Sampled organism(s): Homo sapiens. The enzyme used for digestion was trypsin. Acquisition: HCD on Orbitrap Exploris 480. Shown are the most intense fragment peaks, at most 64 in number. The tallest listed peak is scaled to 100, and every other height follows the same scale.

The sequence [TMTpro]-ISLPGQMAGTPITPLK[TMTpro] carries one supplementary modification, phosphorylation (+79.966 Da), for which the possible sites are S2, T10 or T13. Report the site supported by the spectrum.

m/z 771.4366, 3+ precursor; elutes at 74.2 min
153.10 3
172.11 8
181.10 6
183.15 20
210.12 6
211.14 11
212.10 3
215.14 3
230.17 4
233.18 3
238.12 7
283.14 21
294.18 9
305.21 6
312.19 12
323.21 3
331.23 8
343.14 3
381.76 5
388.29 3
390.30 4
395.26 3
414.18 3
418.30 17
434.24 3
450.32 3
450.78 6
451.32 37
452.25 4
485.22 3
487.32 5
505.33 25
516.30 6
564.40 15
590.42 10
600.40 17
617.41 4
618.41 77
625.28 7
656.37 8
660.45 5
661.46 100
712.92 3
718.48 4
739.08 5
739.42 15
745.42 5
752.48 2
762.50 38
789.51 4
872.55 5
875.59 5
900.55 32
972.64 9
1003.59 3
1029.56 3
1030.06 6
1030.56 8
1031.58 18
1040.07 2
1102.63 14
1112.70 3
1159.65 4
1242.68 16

The modification is located at T10, i.e. [TMTpro]-ISLPGQMAGT[Phospho]PITPLK[TMTpro]. Ion(s) y(4) at 762.50, y(5) at 875.59 and y(6) at 972.64: match for T10, no match for T13. Judged by b(2) at 505.33, b(3) at 618.41 and b(6) at 900.55, the fit is to T10 and not to S2.

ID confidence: 0.99
Peak annotations:
y(1) 451.32
y(2) 564.40
y(3) 661.46
y(3) 2+ 331.23
y(4) 762.50
y(4) 2+ 381.76
y(5) 875.59
y(6) 972.64
b(1) 418.30
b(2) 505.33
b(3) 618.41
b(6) 900.55
b(7) 1031.58
b(8) 1102.63
b(9) 1159.65
y(8)-H3PO4 1112.70
b(2)-H2O 487.32
b(3)-H2O 600.40
b(10)-H3PO4 1242.68
a(1) 390.30
a(3) 590.42
a(6) 872.55
a(7) 1003.59
internal LP-CO 183.15
internal LP 211.14
internal IT 215.14
internal PGQ 283.14
internal PIT-H2O 294.18
internal PIT 312.19
internal PGQM 414.18
internal PGQMA 485.22
intact tag 305.21